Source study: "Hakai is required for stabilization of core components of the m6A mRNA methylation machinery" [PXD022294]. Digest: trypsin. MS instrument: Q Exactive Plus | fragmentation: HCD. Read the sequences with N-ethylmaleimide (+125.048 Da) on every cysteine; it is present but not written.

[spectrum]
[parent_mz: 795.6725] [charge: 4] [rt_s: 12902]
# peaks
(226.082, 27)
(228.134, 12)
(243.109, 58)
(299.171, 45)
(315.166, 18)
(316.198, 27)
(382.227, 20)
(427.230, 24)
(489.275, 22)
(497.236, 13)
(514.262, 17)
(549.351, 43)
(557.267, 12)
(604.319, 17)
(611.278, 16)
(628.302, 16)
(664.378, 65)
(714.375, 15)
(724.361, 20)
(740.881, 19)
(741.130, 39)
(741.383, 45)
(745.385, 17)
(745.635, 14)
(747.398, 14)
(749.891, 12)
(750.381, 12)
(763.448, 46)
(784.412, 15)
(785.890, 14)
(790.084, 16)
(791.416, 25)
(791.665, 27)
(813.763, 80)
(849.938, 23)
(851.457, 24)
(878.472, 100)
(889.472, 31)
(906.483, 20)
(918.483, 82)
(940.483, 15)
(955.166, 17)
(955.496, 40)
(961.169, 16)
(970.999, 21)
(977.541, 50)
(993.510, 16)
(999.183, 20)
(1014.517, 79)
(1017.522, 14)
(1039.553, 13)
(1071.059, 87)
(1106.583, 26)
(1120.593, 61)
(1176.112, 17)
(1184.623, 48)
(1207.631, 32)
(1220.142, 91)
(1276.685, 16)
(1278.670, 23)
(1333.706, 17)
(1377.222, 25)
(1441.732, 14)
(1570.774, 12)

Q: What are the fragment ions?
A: {"549.351": "y4", "664.378": "y5", "763.448": "y6", "382.227": "y6^2", "878.472": "y7", "977.541": "y8", "489.275": "y8^2", "1106.583": "y9", "1207.631": "y10", "604.319": "y10^2", "1278.670": "y11", "1441.732": "y12", "1570.774": "y13", "785.890": "y13^2", "849.938": "y14^2", "906.483": "y15^2", "970.999": "y16^2", "1014.517": "y17^2", "1071.059": "y18^2", "714.375": "y18^3", "1120.593": "y19^2", "747.398": "y19^3", "1184.623": "y20^2", "790.084": "y20^3", "1220.142": "y21^2", "813.763": "y21^3", "1276.685": "y22^2", "851.457": "y22^3", "1333.706": "y23^2", "889.472": "y23^3", "1377.222": "y24^2", "918.483": "y24^3", "961.169": "y25^3", "999.183": "y26^3", "299.171": "b3", "427.230": "b4", "514.262": "b5", "628.302": "b6", "741.383": "b7", "940.483": "b9", "1039.553": "b10", "1176.112": "y20-NH3^2", "497.236": "b5-NH3", "611.278": "b6-NH3", "724.361": "b7-NH3", "791.416": "parent-NH3^4", "228.134": "internal-NI", "243.109": "internal-NQ", "315.166": "internal-SNI", "791.665": "parent-NH3^4+i"}

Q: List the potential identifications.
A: LANQSNIAQVLSELKEYATEVDVDFVRK
Confidence: firm
Could also be: none close

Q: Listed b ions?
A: b3, b4, b5, b6, b7, b9 and b10.

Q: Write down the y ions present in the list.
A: y4, y5, y6, y7, y8, y9, y10, y11, y12, y13, y14, y15, y16, y17, y18, y19, y20, y21, y22, y23, y24, y25 and y26.

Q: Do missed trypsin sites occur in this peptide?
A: 2 left uncut: after K15 and R27.

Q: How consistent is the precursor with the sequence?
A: Calculation gives m/z 795.6700, hence an error of +3.1 ppm.